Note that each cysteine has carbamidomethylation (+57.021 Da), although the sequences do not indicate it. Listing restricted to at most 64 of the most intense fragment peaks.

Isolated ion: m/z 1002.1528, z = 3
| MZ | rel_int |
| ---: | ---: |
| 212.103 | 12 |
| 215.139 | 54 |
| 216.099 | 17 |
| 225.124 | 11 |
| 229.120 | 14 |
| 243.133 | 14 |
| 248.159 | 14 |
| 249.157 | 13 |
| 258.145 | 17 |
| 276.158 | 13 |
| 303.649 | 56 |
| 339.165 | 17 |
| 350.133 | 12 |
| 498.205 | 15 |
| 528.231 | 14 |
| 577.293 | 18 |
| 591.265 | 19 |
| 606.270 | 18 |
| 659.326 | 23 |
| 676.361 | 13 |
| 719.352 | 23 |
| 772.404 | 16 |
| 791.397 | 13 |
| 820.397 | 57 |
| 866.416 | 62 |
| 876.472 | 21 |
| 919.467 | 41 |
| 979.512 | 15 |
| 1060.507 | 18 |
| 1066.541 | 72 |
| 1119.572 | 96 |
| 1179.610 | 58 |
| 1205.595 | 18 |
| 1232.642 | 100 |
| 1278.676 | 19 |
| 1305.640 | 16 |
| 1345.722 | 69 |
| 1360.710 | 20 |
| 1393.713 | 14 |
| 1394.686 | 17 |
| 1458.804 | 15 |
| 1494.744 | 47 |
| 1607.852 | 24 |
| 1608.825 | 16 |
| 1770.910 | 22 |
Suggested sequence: EINTNNAQGEYYLTDVISIFKEADEK (confidence 0.99)
Modifications: none
Molecular formula: C132H202N32O48
Theoretical neutral mass: 3003.4349 Da
Precursor error: +0.5 ppm
Matched intensity: 42%
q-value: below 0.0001
Protein match: Bifunctional protein GlmU (glmU, Q8DSX2)
Protein's organism: Streptococcus mutans
Measured neutral mass: 3003.437 Da
Residues the ladder does not order: E1-I2, N3-Q8, G9-Y11, E22-D24, E25-K26
Assigned peaks:
y2 +EK	276.158
y5 +EAD	591.265
y6 +K	719.352
y7 +F	866.416
y8 +I	979.512
y9 +S	1066.541
y10 +I	1179.610
y11 +V	1278.676
y12 +D	1393.713
y13 +T	1494.744
y14 +L	1607.852
y15 +Y	1770.910
y18++ +GEY	1060.507
b2 +EI	243.133
y2-H2O	258.145
b2-H2O	225.124
b3-H2O	339.165
a2	215.139
int(GEY)	350.133

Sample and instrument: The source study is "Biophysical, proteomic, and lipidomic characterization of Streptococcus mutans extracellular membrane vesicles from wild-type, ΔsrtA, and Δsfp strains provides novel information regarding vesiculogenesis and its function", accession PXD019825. Sample: Streptococcus mutans serotype C. The sample: material: cytoplasmic membrane; medium: Terleckyj defined medium; genotype: sfp deletion. Enzymatic digestion was performed using trypsin. Instrument used: Q Exactive HF.